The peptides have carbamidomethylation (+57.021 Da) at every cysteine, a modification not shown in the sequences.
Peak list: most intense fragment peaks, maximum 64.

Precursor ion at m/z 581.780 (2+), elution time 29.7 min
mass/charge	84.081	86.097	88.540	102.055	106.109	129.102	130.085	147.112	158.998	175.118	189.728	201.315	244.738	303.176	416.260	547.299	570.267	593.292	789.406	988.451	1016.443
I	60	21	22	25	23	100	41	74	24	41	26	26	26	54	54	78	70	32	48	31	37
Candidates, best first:
* SRYYPYGEK (90%)
Elemental formula: C54H75N13O16 | Explained intensity: 51% | From protein: serine-type D-Ala-D-Ala carboxypeptidase (BATR1942_20790, A0ABN3ZKG2) | Taxon: Bacillus atrophaeus | Precursor neutral mass: 1161.545 Da
Annotation: 147.11: y1, 593.29: y5, 570.27: b4, 1016.44: b8, 129.10: y1-H2O, 130.09: y1-NH3, 988.45: a8, 84.08: imm(K-NH3), 102.06: imm(E)

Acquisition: The sample derives from Bacillus atrophaeus ATCC 9372. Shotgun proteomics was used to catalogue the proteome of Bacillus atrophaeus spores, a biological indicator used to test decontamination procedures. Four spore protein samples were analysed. Recorded for this sample: strain: ATCC 9372; material: spores; extract: SDS-PAGE single band, trypsin digest. Protease: trypsin. The measurements were made on Q Exactive HF.